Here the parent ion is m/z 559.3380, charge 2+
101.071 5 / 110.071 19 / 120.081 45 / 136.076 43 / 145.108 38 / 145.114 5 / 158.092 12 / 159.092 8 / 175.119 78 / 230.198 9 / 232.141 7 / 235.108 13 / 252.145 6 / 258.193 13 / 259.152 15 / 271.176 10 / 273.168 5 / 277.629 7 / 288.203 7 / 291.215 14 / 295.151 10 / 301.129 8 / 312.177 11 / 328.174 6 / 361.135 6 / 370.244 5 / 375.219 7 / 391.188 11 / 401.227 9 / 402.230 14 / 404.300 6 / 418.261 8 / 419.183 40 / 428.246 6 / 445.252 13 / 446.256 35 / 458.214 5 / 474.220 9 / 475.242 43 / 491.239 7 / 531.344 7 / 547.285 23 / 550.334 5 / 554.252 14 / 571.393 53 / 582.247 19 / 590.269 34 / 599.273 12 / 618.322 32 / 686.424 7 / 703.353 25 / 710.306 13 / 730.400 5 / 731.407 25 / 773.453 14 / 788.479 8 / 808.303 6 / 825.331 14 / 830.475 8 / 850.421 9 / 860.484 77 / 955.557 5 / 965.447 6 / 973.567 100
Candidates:
1. [iTRAQ4plex]-LSSDALVLR (0.99)
PTMs: an iTRAQ 4-plex tag on the N-terminus; Formula: C46[13C]3H88N13[15N]O15; Error: -0.9 ppm; Species: Mus musculus
Peak assignments:
145.108 → intact tag
158.092 → y1-NH3
175.119 → y1
230.198 → a1
258.193 → b1
271.176 → y2-NH3
288.203 → y2
361.135 → internal-SSDA
370.244 → y3-NH3
547.285 → b4
550.334 → p-H2O 2+
571.393 → y5
618.322 → b5
686.424 → y6
731.407 → b6
773.453 → y7
830.475 → b7
860.484 → y8

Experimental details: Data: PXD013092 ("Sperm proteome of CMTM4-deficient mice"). The sample was prepared from Mus musculus. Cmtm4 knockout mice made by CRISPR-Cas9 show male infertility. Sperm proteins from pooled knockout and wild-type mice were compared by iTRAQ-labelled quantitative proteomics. The sample: material: sperm; itraq mix: Cmtm4 knockout and wild type. Proteins were cut into peptides with trypsin. For these measurements the instrument was Q Exactive.